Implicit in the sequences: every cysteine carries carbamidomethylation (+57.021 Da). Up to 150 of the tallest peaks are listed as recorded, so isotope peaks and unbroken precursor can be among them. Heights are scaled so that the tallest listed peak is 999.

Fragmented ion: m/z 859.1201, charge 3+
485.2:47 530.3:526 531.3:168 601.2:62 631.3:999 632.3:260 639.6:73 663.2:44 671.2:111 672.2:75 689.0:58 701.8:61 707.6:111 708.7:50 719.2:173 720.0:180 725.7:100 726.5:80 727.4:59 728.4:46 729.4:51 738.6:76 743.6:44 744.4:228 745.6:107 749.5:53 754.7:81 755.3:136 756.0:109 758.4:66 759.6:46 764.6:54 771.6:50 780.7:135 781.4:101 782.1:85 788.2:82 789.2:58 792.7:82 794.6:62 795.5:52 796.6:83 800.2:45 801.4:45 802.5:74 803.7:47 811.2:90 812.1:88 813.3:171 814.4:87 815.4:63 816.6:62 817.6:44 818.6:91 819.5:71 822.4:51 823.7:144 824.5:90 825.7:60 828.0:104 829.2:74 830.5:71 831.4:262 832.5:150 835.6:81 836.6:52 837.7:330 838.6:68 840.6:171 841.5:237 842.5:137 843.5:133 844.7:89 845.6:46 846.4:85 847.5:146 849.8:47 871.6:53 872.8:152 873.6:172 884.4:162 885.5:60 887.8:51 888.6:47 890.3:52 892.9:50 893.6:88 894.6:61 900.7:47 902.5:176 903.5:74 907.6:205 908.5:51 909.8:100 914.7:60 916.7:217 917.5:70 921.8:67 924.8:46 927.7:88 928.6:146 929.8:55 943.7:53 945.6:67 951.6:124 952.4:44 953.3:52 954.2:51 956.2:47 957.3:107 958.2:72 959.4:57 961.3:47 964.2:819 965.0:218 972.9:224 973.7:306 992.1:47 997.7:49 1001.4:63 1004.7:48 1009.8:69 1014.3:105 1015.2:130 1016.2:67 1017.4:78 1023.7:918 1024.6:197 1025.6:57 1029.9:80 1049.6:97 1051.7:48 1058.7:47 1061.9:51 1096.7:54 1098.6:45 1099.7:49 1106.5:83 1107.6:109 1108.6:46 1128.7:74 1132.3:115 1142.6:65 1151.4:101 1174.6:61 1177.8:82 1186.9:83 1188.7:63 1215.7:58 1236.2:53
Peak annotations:
530.3	y6
631.3	y7
744.4	y8
831.4	y9
902.5	y10
818.6	y17^2
707.6	b14^2
837.7	b16^2
1023.7	b20^2
1107.6	b22^2
1186.9	b24^2
964.2	b19-18^2
907.6	b18-18^2 or y19-18^2
916.7	y19^2 or b18^2
531.3	y6 isotope
632.3	y7 isotope
745.6	y8 isotope
832.5	y9 isotope
903.5	y10 isotope
Ranking:
* GVTTTHFVPSMLAAFIASLTPASAGK, probability 99%
Mods: none | Elemental formula: C117H187N29O34S | Mass error: -5.1 ppm | Share of listed intensity explained: 35% | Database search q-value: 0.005 | Neutral mass: 2574.338 Da | Order taken from the database: G1-P9, S10-A14, F15-I16, P21-A22, S23-A24, G25-K26

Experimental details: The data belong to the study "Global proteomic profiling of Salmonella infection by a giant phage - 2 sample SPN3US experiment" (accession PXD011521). Peptides were generated by digestion with trypsin. The mass spectrometer used for acquisition was LTQ Orbitrap Velos. MS2 resolution: low (0.5 m/z tolerance).